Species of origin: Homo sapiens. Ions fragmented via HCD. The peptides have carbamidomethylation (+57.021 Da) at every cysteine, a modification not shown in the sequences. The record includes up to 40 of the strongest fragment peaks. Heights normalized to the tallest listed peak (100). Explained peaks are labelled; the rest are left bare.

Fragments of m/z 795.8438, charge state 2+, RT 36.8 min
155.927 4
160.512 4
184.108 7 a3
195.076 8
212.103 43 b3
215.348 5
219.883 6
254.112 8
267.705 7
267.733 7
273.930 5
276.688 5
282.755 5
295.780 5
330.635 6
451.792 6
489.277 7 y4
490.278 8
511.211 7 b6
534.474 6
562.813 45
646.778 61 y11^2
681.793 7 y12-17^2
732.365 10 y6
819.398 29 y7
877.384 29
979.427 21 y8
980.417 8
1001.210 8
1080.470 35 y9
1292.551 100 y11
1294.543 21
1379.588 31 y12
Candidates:
* GGPSPDTCSQDLNSR (prob. 99%)
Modifications: only the fixed ones
Calculated monoisotopic mass: 1589.6740 Da
Explained intensity: 64%
Bond coverage: 7 of 14
Residues whose order the peaks leave open: G1-P3, P5-D6, Q10-D11, L12-R15